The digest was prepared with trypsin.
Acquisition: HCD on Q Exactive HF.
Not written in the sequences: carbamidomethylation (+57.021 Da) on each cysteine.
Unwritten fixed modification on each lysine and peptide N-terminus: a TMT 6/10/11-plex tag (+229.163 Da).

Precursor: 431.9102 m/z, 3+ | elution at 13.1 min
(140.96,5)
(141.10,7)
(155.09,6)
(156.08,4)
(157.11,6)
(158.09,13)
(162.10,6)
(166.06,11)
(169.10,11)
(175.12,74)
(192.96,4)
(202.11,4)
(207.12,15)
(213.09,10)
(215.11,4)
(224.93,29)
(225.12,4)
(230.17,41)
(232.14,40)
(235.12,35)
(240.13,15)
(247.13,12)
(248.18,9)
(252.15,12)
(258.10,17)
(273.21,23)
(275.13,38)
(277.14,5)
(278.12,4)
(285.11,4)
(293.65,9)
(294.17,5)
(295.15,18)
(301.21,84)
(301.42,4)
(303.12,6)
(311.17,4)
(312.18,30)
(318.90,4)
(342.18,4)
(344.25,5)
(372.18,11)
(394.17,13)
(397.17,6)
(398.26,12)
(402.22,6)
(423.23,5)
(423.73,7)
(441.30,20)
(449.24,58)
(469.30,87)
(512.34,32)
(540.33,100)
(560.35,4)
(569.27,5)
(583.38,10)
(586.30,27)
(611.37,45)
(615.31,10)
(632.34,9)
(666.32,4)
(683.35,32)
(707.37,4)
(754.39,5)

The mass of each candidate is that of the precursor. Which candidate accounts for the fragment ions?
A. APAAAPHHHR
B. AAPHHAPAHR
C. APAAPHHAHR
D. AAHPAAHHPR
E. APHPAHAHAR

A: APAAAPHHHR. Looking at matched b and y ions, we get 14 for A, 4 for B, 7 for C, 2 for D and 3 for E.

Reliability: 0.99
What each peak is: 540.33 b(4), 469.30 b(3), 301.21 b(1), 175.12 y(1), 449.24 y(3), 611.37 b(5), 230.17 tag ion, 275.13 int(HH), 235.12 int(PH), 512.34 a(4), 683.35 y(5), 312.18 y(2), 586.30 y(4), 273.21 a(1), 441.30 a(3), 295.15 y(2)-NH3, 240.13 int(PAA), 207.12 int(PH-CO), 158.09 y(1)-NH3, 398.26 b(2), 247.13 int(HH-CO), 169.10 int(PA), 372.18 int(PHH), 583.38 a(5), 293.65 y(4)++, 141.10 int(PA-CO), 157.11 y(1)-H2O, 294.17 y(2)-H2O, 569.27 y(4)-NH3, 754.39 y(6), 225.12 y(3)++, 342.18 y(5)++, 666.32 y(5)-NH3, 311.17 int(PAAA)